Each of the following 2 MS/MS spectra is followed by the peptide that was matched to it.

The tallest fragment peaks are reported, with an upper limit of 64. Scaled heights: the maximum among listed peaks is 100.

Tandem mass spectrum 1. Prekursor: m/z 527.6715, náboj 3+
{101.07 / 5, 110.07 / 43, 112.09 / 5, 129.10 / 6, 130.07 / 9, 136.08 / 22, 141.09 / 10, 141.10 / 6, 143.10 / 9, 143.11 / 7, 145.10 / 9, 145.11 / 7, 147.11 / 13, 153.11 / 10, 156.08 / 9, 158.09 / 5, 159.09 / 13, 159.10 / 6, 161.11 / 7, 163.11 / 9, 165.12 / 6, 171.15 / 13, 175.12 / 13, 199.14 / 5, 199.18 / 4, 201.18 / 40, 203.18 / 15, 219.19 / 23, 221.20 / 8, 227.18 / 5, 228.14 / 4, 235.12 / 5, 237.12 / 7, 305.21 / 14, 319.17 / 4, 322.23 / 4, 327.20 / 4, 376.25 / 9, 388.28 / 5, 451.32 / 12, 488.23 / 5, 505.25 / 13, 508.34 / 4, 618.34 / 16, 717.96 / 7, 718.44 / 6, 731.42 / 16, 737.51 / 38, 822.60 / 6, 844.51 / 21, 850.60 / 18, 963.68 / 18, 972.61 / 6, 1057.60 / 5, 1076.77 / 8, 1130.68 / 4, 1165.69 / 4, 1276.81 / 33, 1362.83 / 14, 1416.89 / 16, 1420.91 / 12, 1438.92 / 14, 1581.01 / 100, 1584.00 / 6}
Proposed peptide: (itraq8)-K(itraq8)ILIWSGR - almost certain, 99%
Calculated mass: 1580.0024 Da
Bonds covered: 6 of 7
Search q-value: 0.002
Protein's organism: Homo sapiens
What each peak is: y1 at 175.12, y3 at 319.17, y4 at 505.25, y5 at 618.34, y6 at 731.42, y7 at 844.51, b1 at 737.51, b2 at 850.60, b3 at 963.68, b4 at 1076.77, y1-17 at 158.09, y4-17 at 488.23, a2 at 822.60, precursor at 1581.01, immonium R-17 at 112.09, immonium W at 159.09, cleaved tag at 305.21

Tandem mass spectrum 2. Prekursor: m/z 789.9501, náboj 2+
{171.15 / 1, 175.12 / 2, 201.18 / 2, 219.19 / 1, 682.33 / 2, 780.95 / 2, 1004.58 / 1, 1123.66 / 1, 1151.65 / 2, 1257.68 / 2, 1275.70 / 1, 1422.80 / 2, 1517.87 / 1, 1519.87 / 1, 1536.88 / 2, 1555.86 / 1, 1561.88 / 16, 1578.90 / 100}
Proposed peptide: (itraq8)-SSRAGLQFPVGR - highly likely, 90%
Calculated mass: 1577.8945 Da
Bonds covered: 3 of 11
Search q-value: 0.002
What each peak is: y1 at 175.12, b7 at 1004.58, b8 at 1151.65, a8 at 1123.66, precursor-18^2 at 780.95, precursor at 1578.90

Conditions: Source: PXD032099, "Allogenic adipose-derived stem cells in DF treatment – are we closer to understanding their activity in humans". Sample from Homo sapiens. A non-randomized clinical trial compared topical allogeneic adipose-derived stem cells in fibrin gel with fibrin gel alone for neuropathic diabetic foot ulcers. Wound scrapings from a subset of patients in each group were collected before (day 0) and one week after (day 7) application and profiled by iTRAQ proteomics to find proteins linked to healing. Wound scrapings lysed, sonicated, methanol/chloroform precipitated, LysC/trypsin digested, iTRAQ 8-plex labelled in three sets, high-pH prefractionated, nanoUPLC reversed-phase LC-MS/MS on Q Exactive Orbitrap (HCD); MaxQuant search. Sample conditions: material: wound scraping; clinical group: neuropathic diabetic foot ulcer. Proteolysis was carried out with trypsin. Instrument: Q Exactive. Charge deconvolution was applied to those fragments whose charge was readable.